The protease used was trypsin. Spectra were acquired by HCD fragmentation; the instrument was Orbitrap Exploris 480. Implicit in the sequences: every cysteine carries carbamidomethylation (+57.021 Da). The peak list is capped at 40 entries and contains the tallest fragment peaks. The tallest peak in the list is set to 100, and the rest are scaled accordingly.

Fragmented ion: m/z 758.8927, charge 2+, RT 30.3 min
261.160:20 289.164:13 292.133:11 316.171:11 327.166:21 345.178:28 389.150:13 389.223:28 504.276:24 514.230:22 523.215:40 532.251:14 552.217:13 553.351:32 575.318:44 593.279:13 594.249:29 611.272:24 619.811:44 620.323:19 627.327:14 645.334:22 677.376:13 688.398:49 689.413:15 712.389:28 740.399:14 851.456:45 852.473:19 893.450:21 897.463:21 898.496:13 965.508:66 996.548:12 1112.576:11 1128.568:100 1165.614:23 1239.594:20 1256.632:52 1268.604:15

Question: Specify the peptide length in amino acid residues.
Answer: Length: 12 residues.

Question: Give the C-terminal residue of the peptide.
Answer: The residue is arginine (R).

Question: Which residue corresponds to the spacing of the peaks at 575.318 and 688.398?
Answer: For a gap of 113.080, the match is leucine or isoleucine (L/I), with residue mass 113.084.

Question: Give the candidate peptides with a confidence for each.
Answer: {"FLQYNYLATIDR": "firm"}

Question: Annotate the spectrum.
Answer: {"261.160": "b2", "389.223": "b3", "504.276": "y4", "575.318": "y5", "619.811": "y10-H2O++", "688.398": "y6", "851.456": "y7", "965.508": "y8", "1128.568": "y9", "1239.594": "y10-NH3", "1256.632": "y10"}

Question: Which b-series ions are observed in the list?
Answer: b2 and b3.